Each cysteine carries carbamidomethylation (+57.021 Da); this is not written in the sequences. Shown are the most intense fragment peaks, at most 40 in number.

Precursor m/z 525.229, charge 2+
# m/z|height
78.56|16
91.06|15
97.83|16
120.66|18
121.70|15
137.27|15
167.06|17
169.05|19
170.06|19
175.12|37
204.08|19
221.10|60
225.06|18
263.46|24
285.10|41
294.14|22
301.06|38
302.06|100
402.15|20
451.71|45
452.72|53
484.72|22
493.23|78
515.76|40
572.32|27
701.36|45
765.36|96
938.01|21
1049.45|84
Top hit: M[Oxidation]HESVM[Oxidation]QR
Assignment confidence: fairly high
Other candidates: none close
Molecular formula: C40H68N14O15S2 | Monoisotopic mass: 1048.4430 Da | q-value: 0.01 | Residues whose order the peaks leave open: E3-Q7
Peak annotations: 175.12 = y1, 221.10 = b2-CH4SO, 285.10 = b2, 451.71 = y7(2+), 493.23 = prec-CH4SO(2+), 572.32 = y5-CH4SO, 701.36 = y6-CH4SO, 765.36 = y6, 1049.45 = prec

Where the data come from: Sample: Pseudomonas aeruginosa BWHPSA046. Experimental condition: strain: PAO1; material: total cell lysate; extract: streptavidin enrichment of desthiobiotin-clicked proteins. Peptides were produced with trypsin as the protease. Measurements were performed with Q Exactive Plus as the instrument. Fragment m/z values are singly charged equivalents where a charge could be assigned, and as recorded otherwise.